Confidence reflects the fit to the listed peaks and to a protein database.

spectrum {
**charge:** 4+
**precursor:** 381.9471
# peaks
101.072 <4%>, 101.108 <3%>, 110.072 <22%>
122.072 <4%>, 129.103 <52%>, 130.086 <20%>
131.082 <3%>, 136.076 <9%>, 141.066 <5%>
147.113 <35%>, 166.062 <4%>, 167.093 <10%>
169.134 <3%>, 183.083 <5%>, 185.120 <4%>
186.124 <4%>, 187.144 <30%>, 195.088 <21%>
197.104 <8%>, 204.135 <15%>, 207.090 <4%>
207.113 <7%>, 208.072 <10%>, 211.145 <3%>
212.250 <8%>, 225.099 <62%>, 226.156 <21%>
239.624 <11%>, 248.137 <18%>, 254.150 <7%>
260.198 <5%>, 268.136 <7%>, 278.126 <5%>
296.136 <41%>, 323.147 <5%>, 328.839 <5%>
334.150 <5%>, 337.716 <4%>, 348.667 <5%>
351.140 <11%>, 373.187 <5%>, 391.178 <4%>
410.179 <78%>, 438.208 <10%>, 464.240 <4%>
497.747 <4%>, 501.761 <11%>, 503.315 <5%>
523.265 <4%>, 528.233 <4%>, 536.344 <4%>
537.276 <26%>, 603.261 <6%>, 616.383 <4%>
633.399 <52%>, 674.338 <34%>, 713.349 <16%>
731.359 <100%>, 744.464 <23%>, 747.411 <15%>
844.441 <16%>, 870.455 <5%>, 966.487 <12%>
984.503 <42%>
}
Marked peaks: 101.108: imm(K), 110.072: imm(H), 129.103: y1-H2O, 130.086: y1-NH3, 147.113: y1, 167.093: GH-CO internal, 186.124: y2-H2O, 195.088: GH internal, 197.104: a2, 204.135: y2, 207.090: b2-H2O, 225.099: b2, 278.126: b3-H2O, 296.136: b3, 323.147: HAN internal, 334.150: HVD(-h2o) internal, 410.179: b4, 438.208: y4, 464.240: y9-H2O²⁺, 501.761: y10²⁺, 523.265: b5, 537.276: y5, 674.338: y6, 713.349: y7-H2O, 731.359: y7, 844.441: y8, 984.503: y10-H2O
Interpretation: SHANIGTIGHVD(-h2o)HGK
How sure: highly likely, 85%
PTMs: dehydration on D12; Monoisotopic mass: 1523.7593 Da; Share of listed intensity explained: 66%; Backbone bonds with an ion: 11 of 14; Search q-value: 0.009; Organism: Bacillus subtilis; Neutral mass: 1523.759 Da; Residues whose order the peaks leave open: S1-H2, G6-T7, D12-H13

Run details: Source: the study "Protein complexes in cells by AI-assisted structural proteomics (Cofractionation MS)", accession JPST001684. The sample originates from Bacillus subtilis subsp. subtilis str. 168. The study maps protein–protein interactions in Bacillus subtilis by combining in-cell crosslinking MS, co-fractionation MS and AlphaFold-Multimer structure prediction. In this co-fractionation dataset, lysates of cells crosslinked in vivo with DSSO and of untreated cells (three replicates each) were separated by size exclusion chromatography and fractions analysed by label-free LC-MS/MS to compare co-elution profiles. Protease for the digest: trypsin. Measurements were performed with Q Exactive as the instrument.